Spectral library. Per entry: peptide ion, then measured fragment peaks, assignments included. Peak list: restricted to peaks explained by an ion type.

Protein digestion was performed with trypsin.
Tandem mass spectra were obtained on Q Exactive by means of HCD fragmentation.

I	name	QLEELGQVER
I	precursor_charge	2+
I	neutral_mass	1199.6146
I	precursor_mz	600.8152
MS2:
175.119 (29) [y1], 214.155 (39) [a2], 224.139 (31) [b2-H2O], 225.122 (29) [b2-NH3]
241.081 (33) [int. EE-H2O], 242.150 (21) [b2], 259.092 (27) [int. EE], 354.166 (17) [b3-NH3]
403.231 (12) [y3], 482.221 (18) [b4-H2O], 483.210 (15) [b4-NH3], 588.310 (100) [y5]
591.808 (64) [precursor-H2O 2+], 701.395 (58) [y6], 830.432 (37) [y7], 959.484 (66) [y8]
//
Est. probability: 0.99

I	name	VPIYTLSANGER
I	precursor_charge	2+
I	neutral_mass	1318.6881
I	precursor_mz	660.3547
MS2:
136.076 (16) [Y immonium], 169.134 (27) [a2], 175.119 (30) [y1], 183.149 (58) [int. PI-CO]
197.129 (47) [b2], 211.144 (34) [int. PI], 310.215 (14) [b3], 374.206 (15) [int. PIY]
546.262 (11) [y5], 610.813 (11) [y11 2+], 633.295 (37) [y6], 651.347 (26) [precursor-H2O 2+]
746.379 (29) [y7], 847.428 (58) [y8], 992.475 (8) [y9-H2O], 1010.490 (100) [y9]
1123.573 (32) [y10], 1220.623 (9) [y11]
//
Est. probability: 0.99

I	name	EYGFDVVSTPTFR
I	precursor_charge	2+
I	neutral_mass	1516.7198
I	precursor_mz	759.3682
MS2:
120.081 (100) [F immonium], 136.076 (53) [Y immonium], 159.113 (35) [int. VS-CO], 175.119 (26) [y1]
187.107 (22) [int. VS], 265.118 (50) [a2], 275.103 (35) [b2-H2O], 320.125 (33) [int. GFD]
520.285 (28) [y4], 594.216 (23) [b5-H2O], 708.368 (92) [y6], 807.438 (91) [y7]
906.497 (45) [y8], 1021.523 (52) [y9], 1225.618 (32) [y11]
//
Est. probability: 0.99